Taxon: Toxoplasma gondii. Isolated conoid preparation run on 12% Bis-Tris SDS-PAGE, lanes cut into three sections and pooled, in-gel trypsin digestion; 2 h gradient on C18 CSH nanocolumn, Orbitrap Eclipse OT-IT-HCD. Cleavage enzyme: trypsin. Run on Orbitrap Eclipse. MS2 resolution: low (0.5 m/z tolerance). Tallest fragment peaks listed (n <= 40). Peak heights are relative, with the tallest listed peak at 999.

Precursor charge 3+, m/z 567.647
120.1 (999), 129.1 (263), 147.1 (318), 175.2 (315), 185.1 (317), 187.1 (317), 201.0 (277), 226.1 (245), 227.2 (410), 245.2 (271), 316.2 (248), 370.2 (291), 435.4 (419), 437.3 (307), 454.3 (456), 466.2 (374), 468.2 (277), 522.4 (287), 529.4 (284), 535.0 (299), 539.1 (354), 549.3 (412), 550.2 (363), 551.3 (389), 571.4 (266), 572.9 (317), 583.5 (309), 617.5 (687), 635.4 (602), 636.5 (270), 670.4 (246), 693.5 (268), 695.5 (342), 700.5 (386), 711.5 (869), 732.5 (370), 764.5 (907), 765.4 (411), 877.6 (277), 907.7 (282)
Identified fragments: 129.1 -> y1-H2O or b2++; 147.1 -> y1; 201.0 -> y2-NH3; 370.2 -> b3; 617.5 -> y6-H2O; 635.4 -> y6; 636.5 -> y6 13C; 693.5 -> b6-H2O; 711.5 -> b6; 764.5 -> y7; 765.4 -> y7 13C; 877.6 -> y8
Peptide: QQLLVELLEGM[+15.9949]VNAK, 0.90
Modifications: oxidation on M11
Formula: C74H129N19O24S
Matched intensity: 36%
Protein: Kinesin motor domain-containing protein (TGME49_319710, S8FCV8)
Species: Toxoplasma gondii
Stretches of unproven order: Q1-L3, L4-E6, G10-A14